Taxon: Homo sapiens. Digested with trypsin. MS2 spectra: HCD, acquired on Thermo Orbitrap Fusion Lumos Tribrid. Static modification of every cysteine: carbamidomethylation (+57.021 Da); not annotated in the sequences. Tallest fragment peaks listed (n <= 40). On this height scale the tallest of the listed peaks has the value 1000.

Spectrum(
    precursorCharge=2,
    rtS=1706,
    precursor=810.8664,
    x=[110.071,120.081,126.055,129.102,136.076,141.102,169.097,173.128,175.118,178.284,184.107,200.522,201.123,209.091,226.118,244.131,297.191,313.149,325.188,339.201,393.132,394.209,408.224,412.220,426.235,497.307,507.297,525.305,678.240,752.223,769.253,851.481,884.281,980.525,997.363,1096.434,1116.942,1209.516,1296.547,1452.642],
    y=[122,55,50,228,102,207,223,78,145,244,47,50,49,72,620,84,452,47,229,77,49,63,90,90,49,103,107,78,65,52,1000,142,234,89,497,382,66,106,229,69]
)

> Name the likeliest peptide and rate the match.
- PAGVSLVLDGCGCCR (prob. 99%)

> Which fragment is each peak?
- 175.12: y1+
- 769.25: y6+
- 884.28: y7+
- 997.36: y8+
- 1096.43: y9+
- 1209.52: y10+
- 1296.55: y11+
- 1452.64: y13+
- 169.10: b2+
- 226.12: b3+
- 325.19: b4+
- 412.22: b5+
- 525.31: b6+
- 752.22: y6-NH3+
- 394.21: b5-H2O+
- 507.30: b6-H2O+
- 141.10: a2+
- 297.19: a4+
- 497.31: a6+
- 173.13: internal SL-CO
- 201.12: internal SL